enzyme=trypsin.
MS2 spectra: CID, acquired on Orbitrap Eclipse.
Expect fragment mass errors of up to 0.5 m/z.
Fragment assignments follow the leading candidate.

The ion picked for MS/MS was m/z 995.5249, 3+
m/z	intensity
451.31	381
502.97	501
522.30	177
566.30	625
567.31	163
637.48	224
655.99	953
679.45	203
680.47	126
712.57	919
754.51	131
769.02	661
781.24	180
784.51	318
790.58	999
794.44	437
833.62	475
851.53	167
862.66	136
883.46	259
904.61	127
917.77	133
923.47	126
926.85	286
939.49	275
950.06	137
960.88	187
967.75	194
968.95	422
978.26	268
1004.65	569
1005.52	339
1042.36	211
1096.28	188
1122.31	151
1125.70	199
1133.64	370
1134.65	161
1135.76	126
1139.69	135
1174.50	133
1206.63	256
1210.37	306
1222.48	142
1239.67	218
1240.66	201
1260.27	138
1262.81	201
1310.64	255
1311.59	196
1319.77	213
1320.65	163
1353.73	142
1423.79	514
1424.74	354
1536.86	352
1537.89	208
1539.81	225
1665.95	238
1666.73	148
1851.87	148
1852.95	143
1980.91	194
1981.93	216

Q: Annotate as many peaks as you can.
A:
* 451.31 = y1 +K(tmtpro)
* 566.30 = y2 +D
* 679.45 = y3 +I
* 794.44 = y4 +D
* 1004.65 = y6 +PI
* 502.97 = y6^2
* 1133.64 = y7 +E
* 1319.77 = y9 +GE
* 781.24 = y11^2 +LE
* 939.49 = b5
* 1125.70 = b6 +W
* 1239.67 = b7 +N
* 1310.64 = b8 +A
* 655.99 = b8^2
* 1423.79 = b9 +I
* 712.57 = b9^2
* 1536.86 = b10 +L
* 769.02 = b10^2
* 1665.95 = b11 +E
* 833.62 = b11^2
* 1851.87 = b13 +GE
* 926.85 = b13^2
* 1980.91 = b14 +E
* 1096.28 = b16^2 +PI
* 1210.37 = b18^2 +DI
* 1262.81 = y18^2 or y8
* 567.31 = y2 13C
* 1005.52 = y6 13C
* 1134.65 = y7 13C
* 1240.66 = b7 13C
* 1311.59 = b8 13C
* 1320.65 = y9 13C
* 1424.74 = b9 13C
* 1537.89 = b10 13C
* 1852.95 = b13 13C
* 1981.93 = b14 13C

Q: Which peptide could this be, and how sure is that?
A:
* (tmtpro)-VGEYWWNAILEGEEPIDIDK(tmtpro)	confident, 99%

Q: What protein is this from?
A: NudC domain-containing protein 3 (NUDCD3, Q8IVD9), residues 268 to 287.